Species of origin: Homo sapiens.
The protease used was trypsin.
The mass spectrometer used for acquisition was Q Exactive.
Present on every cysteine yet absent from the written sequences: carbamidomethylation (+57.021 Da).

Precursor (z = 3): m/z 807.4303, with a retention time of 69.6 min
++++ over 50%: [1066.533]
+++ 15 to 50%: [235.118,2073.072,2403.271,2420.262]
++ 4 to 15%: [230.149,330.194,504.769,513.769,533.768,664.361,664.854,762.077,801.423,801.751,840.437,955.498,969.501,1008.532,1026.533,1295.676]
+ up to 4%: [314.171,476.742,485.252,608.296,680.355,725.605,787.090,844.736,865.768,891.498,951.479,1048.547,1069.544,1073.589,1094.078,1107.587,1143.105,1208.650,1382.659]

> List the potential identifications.
HPLHLLEDAVTKPELRPCPTP
Probability: 99%

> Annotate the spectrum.
y3 314.171; y7 840.437; y9 1066.533; y9^2+ 533.768; y11 1295.676; y18 2073.072; b2 235.118; b8 955.498; b9 1026.533; b9^2+ 513.769; y8-18 951.479; b3-18 330.194; b9-18 1008.532; b9-18^2+ 504.769; b10-18 1107.587; b11-18 1208.650; b19-17^2+ 1094.078; precursor-18^3+ 801.423; precursor-17^3+ 801.751; precursor 2420.262; int. TK 230.149

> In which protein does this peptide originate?
Agrin (AGRN, O00468), residues 2048 to 2068.